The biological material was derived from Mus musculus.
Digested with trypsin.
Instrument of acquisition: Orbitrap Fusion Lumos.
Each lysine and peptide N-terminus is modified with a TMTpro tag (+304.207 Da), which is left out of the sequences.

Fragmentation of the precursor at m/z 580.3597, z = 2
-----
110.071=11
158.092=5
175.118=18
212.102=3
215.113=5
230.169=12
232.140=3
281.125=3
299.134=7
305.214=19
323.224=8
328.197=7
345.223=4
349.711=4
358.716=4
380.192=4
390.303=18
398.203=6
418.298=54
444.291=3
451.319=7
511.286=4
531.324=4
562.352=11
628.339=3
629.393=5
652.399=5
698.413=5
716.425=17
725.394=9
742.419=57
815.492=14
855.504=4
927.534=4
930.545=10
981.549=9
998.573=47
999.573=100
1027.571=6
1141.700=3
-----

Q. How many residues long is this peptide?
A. It has 8 residues.

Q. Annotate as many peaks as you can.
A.
mz,ion
175.118,y1
232.140,y2
345.223,y3
444.291,y4
531.324,y5
742.419,y7
418.298,b1
629.393,b3
716.425,b4
815.492,b5
158.092,y1-NH3
215.113,y2-NH3
328.197,y3-NH3
628.339,y6-NH3
725.394,y7-NH3
698.413,b4-H2O
390.303,a1
212.102,internal PN
281.125,internal PNS-H2O
299.134,internal PNS
398.203,internal PNSV
511.286,internal PNSVL
305.214,cleaved tag

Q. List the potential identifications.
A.
  LPNSVLGR [99%]

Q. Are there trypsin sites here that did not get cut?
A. None were missed.

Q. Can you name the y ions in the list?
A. y1, y2, y3, y4, y5 and y7.

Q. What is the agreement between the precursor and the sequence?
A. The calculated m/z comes out at 580.3595, for an error of +0.3 ppm.